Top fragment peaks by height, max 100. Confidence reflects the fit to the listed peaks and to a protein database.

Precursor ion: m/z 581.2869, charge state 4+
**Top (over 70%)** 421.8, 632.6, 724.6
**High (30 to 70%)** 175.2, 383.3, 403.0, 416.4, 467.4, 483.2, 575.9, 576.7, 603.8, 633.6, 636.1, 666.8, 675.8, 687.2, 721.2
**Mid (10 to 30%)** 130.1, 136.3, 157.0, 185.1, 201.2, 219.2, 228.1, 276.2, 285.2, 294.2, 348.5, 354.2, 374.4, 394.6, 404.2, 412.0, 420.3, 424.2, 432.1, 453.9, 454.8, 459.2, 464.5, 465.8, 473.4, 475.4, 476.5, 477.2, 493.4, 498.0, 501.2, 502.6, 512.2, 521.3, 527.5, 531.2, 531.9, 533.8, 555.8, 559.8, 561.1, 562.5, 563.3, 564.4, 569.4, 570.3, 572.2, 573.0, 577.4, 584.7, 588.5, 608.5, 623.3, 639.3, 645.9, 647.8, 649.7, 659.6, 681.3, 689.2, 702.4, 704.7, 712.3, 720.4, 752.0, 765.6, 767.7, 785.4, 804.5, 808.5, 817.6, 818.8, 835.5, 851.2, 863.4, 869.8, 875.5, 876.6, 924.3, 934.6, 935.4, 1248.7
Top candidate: YTVHWTSPSGPSKEPHDLGAR
Conf.: 0.99
Formula: C103H152N30O32
Explained intensity: 24%
Cleavages seen: 10 of 20
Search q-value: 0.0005
Order taken from the database: Y1-H4, T6-S7, P11-E14, P15-H16, L18-A20
Assignments:
m/z 724.6: y14^2+
m/z 632.6: y12^2+
m/z 603.8: y11^2+
m/z 687.2: b5
m/z 675.8: y13^2+
m/z 416.4: y4
m/z 383.3: y7^2+
m/z 403.0: y11^3+
m/z 483.2: y14^3+ or b4-18
m/z 175.2: y1
m/z 531.2: y5
m/z 818.8: y16^2+ or b15-18^2+
m/z 501.2: b4
m/z 875.5: b7
m/z 228.1: y2-18

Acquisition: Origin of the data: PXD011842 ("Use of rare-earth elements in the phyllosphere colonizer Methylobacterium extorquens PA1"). This sample is of Methylorubrum extorquens PA1 origin. Conditions of this sample: strain: PA1; material: bacterial cells. Proteins were cut into peptides with trypsin. These are HCD spectra acquired on Orbitrap Fusion. Expect fragment mass errors of up to 0.5 m/z.